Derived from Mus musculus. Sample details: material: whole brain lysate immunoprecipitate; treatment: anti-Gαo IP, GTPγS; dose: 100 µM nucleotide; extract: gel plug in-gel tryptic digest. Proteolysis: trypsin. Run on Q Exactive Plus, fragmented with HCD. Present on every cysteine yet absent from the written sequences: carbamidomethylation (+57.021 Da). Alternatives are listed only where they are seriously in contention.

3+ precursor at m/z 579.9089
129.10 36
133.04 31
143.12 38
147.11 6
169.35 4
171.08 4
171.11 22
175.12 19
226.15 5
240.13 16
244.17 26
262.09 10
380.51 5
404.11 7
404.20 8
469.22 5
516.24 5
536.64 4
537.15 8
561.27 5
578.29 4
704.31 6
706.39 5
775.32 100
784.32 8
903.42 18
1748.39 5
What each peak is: 147.11 -> y1 +K | 244.17 -> y2 +P | 404.20 -> y3 +C | 775.32 -> y6 +PCN | 903.42 -> y7 +K | 516.24 -> y8(2+) +Q | 784.32 -> y12(2+) | 171.11 -> b2 +VA | 129.10 -> y1-H2O | 226.15 -> y2-H2O | 143.12 -> a2 | 262.09 -> internal-CT | 537.15 -> internal-CTCD | 133.04 -> immonium C(cam)
Putative IDs:
- VACTCDQKPCNCPK (secure)
Mods: only the fixed ones
Chemical formula: C67H112N22O24S4
Bonds covered: 7 of 13
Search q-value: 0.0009
Species: Mus musculus
Neutral mass: 1736.705 Da
Order taken from the database: V1-A2, C3-D6, P9-N11